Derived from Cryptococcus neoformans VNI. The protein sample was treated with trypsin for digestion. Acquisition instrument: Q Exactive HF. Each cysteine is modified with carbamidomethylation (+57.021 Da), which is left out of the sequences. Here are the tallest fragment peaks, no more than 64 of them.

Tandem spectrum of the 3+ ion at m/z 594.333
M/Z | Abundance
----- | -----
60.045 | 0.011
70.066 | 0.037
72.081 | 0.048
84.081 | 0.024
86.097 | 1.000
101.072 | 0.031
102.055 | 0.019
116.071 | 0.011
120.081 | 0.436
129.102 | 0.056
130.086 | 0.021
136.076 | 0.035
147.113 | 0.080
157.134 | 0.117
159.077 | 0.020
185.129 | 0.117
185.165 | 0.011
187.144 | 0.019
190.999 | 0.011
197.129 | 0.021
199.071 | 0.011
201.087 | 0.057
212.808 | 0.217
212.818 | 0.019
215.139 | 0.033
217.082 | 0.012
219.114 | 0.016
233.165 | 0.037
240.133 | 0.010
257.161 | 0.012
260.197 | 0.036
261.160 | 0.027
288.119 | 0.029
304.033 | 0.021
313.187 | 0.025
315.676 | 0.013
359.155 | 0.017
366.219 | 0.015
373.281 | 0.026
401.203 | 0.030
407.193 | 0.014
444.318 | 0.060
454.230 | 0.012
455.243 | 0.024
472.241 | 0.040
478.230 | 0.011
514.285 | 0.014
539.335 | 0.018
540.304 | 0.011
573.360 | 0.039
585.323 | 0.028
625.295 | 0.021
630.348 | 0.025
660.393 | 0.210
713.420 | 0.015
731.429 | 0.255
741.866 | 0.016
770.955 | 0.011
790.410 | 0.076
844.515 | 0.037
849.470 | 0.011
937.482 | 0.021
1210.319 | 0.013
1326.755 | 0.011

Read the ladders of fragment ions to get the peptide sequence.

The precursor ion (m/z 594.333, charge 3+) has a neutral mass of 1779.977 Da.

y series read C-terminus first; origin at water plus a proton (19.018):
y1 147.113: +128.095 = K
y2 260.197: +113.084 = L/I
y3 373.281: +113.084 = L/I
y4 444.318: +71.037 = A
y5 573.360: +129.042 = E
y6 660.393: +87.033 = S
y7 731.429: +71.036 = A
y8 844.515: +113.086 = L/I
Last y ion to whole peptide (MH+): 936.47 = unidentified residues

The b series goes from the N-terminus, and its starting value is a proton (1.007):
b2 185.129: +184.122 = a gap that could be A + L/I
b3 313.187: +128.058 = Q
b(n) 790.410: +477.223 = unidentified residues
b(n) 937.482: +147.072 = F

The steps fix [184.122]Q[477.223]FLASEALLK, where a mass stands for residues that they leave open. Any L could be I.

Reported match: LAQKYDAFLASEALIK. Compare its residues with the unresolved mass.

LA weighs 184.121, for the gap of 184.122.
KYDA weighs 477.222, for the gap of 477.223.
Calculated mass 1779.977 Da; observed 1779.977 Da.

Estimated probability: 99%
Fragment annotation: y1+ 147.113, y2+ 260.197, y3+ 373.281, y3++ 187.144, y4+ 444.318, y5+ 573.360, y6+ 660.393, y7+ 731.429, y7++ 366.219, y8+ 844.515, b2+ 185.129, b3+ 313.187, b7+ 790.410, b8+ 937.482, y1-H2O+ 129.102, y1-NH3+ 130.086, y7-H2O+ 713.420, a2+ 157.134, int(AS) 159.077, int(SE-H2O) 199.071, int(EA) 201.087, int(SE) 217.082, int(AF) 219.114, int(FL-CO) 233.165, int(QK) 257.161, int(FL) 261.160, int(ASE) 288.119, int(ASEA) 359.155, int(LASE) 401.203, int(KYD) 407.193, int(KYDA) 478.230, Imm-S 60.045, Imm-K-NH3 84.081, Imm-L/I 86.097, Imm-Q 101.072, Imm-E 102.055, Imm-F 120.081, Imm-Y 136.076